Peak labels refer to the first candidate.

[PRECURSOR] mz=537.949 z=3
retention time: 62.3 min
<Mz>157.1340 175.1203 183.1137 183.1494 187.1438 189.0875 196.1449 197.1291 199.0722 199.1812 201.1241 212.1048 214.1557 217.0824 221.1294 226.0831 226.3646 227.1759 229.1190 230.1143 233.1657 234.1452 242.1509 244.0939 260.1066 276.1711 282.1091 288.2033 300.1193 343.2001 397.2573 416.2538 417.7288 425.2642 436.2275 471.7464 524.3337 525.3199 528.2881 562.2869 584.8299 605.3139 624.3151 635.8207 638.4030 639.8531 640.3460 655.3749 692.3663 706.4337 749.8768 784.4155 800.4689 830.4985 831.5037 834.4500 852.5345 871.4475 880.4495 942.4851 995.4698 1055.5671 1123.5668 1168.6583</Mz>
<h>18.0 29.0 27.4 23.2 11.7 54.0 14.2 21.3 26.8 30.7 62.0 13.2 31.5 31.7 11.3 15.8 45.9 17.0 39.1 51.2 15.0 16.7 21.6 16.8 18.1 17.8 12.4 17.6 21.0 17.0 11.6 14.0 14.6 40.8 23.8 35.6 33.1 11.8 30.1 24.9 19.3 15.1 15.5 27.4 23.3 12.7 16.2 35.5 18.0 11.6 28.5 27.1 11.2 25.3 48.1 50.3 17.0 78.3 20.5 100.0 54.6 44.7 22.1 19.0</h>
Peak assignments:
605.3139  y5
880.4495  y7 +FQ
995.4698  y8 +D
1123.5668  y9 +K
562.2869  y9++
635.8207  y10++ +F
692.3663  y11++ +I
749.8768  y12++ +D
229.1190  b2 +LD
201.1241  a2
Potential peptides: {"LDIFKDFQEETVK": 0.99}
Chemical formula: C74H114N16O24; Monoisotopic mass: 1610.8192 Da; Share of listed intensity explained: 18%; Backbone bonds with an ion: 7 of 12; From protein: La-related protein 1 (LARP1, Q6PKG0); Position in protein: 968-980; Measured neutral mass: 1610.825 Da

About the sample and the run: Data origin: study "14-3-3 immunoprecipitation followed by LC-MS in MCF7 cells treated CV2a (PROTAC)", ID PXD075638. Species: Homo sapiens. The study tests whether a molecular glue-based PROTAC (CV2a), linking a 14-3-3/ERα stabilizer to a VHL ligand, stabilizes the 14-3-3/ERα complex in cells. MCF7 cells were treated with vehicle (DMSO) or 10 µM CV2a for 6 or 24 h, and endogenous 14-3-3 was immunoprecipitated and its interactors were profiled by label-free LC-MS/MS. Protein digestion was performed with trypsin. Spectra were acquired by HCD fragmentation; the instrument was Orbitrap Exploris 480.